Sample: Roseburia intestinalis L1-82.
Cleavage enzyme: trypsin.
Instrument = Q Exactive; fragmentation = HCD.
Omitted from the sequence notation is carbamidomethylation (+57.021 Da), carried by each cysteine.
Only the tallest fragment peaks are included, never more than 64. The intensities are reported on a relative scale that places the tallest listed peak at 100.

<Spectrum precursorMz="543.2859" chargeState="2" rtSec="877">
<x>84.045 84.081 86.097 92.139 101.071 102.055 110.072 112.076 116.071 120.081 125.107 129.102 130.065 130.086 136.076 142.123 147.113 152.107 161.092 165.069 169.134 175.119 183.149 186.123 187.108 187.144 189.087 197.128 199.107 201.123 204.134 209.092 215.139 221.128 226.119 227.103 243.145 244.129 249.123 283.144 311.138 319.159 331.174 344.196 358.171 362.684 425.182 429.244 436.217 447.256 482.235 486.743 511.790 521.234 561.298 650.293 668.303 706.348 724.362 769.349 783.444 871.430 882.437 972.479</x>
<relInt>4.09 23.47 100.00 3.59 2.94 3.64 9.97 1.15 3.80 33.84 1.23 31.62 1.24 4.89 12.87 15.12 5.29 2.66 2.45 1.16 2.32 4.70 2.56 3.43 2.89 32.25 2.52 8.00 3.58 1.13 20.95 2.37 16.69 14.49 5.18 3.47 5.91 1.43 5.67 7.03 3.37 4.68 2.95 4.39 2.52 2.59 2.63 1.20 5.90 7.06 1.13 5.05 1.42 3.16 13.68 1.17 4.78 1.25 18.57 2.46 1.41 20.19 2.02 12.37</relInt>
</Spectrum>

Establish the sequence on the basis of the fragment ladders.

Precursor m/z = 543.2859, charge = 2+, neutral mass = 1084.557 Da.

y series read C-terminus first; origin at water plus a proton (19.018):
y1 147.113: +128.095 = K
y2 204.134: +57.021 = G
y3 319.159: +115.025 = D
y4 447.256: +128.097 = K
y5 561.298: +114.042 = N
y6 724.362: +163.064 = Y
y7 871.430: +147.068 = F
y8 972.479: +101.049 = T
Intact peptide (MH+) less the final y ion: 113.09 = L/I

b ladder from the N-terminus, baseline proton = 1.007:
b2 215.139: +214.132 = a gap consistent with L/I + T
b? 882.437: +667.298 = residues left unassigned
MH+ less water exceeds the last b ion by 185.12, corresponding to a gap consistent with G + K

The peptide comes out as ITFYNKDGK, calculated mass 1084.555 Da. These steps cannot tell L from I.

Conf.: high
Peaks accounted for: 86.097: L/I immonium, 120.081: F immonium, 187.144: a2, 129.102: y1-H2O, 84.081: K-NH3 immonium, 204.134: y2, 871.430: y7, 724.362: y6, 215.139: b2, 221.128: int(TF-CO), 561.298: y5, 136.076: Y immonium, 972.479: y8, 197.128: b2-H2O, 447.256: y4, 283.144: int(FY-CO), 243.145: int(NK), 436.217: y7^2, 249.123: int(TF), 147.113: y1, 486.743: y8^2, 130.086: y1-NH3, 319.159: y3, 344.196: b3-H2O, 186.123: y2-H2O, 311.138: int(FY), 521.234: int(YNKD), 187.108: y2-NH3, 425.182: int(FYN), 362.684: y6^2, 358.171: int(NKD), 882.437: b7, 244.129: int(KD), 706.348: y6-H2O, 429.244: y4-H2O